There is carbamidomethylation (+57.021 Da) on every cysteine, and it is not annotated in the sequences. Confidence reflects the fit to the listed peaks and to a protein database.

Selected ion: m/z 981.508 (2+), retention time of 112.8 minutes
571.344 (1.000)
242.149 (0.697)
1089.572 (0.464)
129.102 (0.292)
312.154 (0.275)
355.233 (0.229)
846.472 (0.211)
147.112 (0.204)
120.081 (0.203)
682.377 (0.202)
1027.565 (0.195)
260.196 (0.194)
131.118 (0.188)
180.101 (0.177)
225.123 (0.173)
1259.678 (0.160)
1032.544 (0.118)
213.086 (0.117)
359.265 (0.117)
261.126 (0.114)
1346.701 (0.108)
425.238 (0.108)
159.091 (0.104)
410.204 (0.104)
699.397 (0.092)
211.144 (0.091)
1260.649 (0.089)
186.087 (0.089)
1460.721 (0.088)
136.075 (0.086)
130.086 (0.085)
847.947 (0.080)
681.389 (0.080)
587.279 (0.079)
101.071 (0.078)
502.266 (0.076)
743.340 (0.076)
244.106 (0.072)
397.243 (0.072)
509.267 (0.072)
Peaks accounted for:
- 101.071: Imm-Q
- 120.081: Imm-F
- 129.102: y1-H2O
- 130.086: y1-NH3
- 147.112: y1
- 159.091: Imm-W
- 213.086: int. PD
- 225.123: b2-NH3
- 242.149: b2
- 244.106: int. GW
- 260.196: y2
- 261.126: int. LM[Oxidation]
- 312.154: int. PDV
- 355.233: b3
- 359.265: y3
- 425.238: int. PDVL
- 502.266: b4
- 571.344: y5
- 681.389: y6-H2O
- 682.377: y6-NH3
- 699.397: y6
- 743.340: b7-NH3
- 846.472: y7
- 1032.544: y8
- 1089.572: y9
- 1259.678: y11
- 1346.701: y12
Putative peptide: IQLM[Oxidation]NSGIGWFQPDVLK, 99%
Modified residues: oxidation on M4
Formula: C90H140N22O25S
Matched intensity: 80%
Bonds covered: 13 of 16
Neutral mass: 1961.001 Da

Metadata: Organisms in this study: Mycobacterium tuberculosis and Homo sapiens. Recorded for this sample: extract: FASP tryptic digest. Cleavage enzyme: trypsin. MS instrument: Q Exactive | fragmentation: HCD.